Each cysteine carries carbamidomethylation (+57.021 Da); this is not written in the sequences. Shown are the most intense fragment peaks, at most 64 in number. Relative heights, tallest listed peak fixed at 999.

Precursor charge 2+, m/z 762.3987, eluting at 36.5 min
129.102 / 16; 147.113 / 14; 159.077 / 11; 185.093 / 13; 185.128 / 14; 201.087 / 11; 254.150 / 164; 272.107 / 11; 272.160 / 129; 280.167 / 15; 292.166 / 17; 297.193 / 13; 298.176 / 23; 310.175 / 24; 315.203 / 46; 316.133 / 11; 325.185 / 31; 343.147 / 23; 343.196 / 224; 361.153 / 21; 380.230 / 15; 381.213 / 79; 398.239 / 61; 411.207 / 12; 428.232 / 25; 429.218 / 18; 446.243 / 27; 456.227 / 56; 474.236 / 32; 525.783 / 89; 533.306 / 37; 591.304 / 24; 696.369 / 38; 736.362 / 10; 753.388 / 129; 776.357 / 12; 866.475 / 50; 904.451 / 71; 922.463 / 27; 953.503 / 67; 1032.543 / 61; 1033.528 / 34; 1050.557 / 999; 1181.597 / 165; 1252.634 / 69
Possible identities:
#1 GTLAMPSIGYGSNKK - 99%
Error: +1.0 ppm; Bond coverage: 10 of 14; Protein: 60S ribosomal protein L32 (SMACR_01898, A0A8S9A0Z9); Species: Sordaria macrospora; Measured neutral mass: 1522.783 Da
Marked peaks:
129.102  y1-H2O
147.113  y1
159.077  b2
185.093  int(PS)
185.128  int(LA)
254.150  b3-H2O
272.160  b3
280.167  int(PSI-H2O)
298.176  int(PSI)
315.203  a4
316.133  int(MPS)
325.185  b4-H2O
343.196  b4
429.218  int(MPSI)
446.243  a5
456.227  b5-H2O
474.236  b5
525.783  y10²⁺
533.306  y5
591.304  y11²⁺
696.369  y6
736.362  y7-NH3
753.388  y7
866.475  y8
953.503  y9
1032.543  y10-H2O
1033.528  y10-NH3
1050.557  y10
1181.597  y11
1252.634  y12

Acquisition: The sample was obtained from Sordaria macrospora. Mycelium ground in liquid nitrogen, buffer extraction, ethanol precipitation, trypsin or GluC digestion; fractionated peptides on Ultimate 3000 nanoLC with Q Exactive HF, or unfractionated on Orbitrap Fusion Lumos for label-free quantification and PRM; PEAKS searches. Sample conditions: strain: R19027 (wild type); genotype: wild type; genome: PRJNA391581; material: mycelium; time: 7 days; medium: BMM liquid medium; method: trypsin digestion, pH 8. Protease for the digest: trypsin.